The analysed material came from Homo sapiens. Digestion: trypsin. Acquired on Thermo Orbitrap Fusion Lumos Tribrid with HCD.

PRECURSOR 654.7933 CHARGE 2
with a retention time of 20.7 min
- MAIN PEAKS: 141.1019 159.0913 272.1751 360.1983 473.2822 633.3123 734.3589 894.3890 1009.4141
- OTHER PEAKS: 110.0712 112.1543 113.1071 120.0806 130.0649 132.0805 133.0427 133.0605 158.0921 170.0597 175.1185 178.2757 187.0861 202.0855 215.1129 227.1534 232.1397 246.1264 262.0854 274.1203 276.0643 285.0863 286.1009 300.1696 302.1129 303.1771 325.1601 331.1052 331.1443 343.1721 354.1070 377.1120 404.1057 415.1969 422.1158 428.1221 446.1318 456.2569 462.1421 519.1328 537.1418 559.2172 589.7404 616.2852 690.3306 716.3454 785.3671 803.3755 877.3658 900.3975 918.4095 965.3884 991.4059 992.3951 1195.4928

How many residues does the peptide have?
Number of residues: 11.

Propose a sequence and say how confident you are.
IWDC[Carbamidomethyl]TC[Carbamidomethyl]IGAGR
Posterior probability: 0.99

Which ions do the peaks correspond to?
133.0427 [immonium C(cam)]; 158.0921 [y1-NH3+]; 159.0913 [immonium W]; 175.1185 [y1+]; 215.1129 [y2-NH3+]; 232.1397 [y2+]; 246.1264 [C[Carbamidomethyl]I-CO internal]; 262.0854 [C[Carbamidomethyl]T internal]; 272.1751 [a2+]; 274.1203 [C[Carbamidomethyl]I internal]; 276.0643 [DC[Carbamidomethyl] internal]; 300.1696 [b2+]; 302.1129 [WD internal]; 303.1771 [y3+]; 331.1443 [C[Carbamidomethyl]IG internal]; 343.1721 [y4-NH3+]; 360.1983 [y4+]; 377.1120 [DC[Carbamidomethyl]T internal]; 404.1057 [C[Carbamidomethyl]TC[Carbamidomethyl]-H2O internal]; 415.1969 [b3+]; 422.1158 [C[Carbamidomethyl]TC[Carbamidomethyl] internal]; 456.2569 [y5-NH3+]; 462.1421 [WDC[Carbamidomethyl] internal]; 473.2822 [y5+]; 537.1418 [DC[Carbamidomethyl]TC[Carbamidomethyl] internal]; 589.7404 [y10-NH3++]; 616.2852 [y6-NH3+]; 633.3123 [y6+]; 716.3454 [y7-H2O+]; 734.3589 [y7+]; 877.3658 [y8-NH3+]; 894.3890 [y8+]; 991.4059 [y9-H2O+]; 992.3951 [y9-NH3+]; 1009.4141 [y9+]; 1195.4928 [y10+]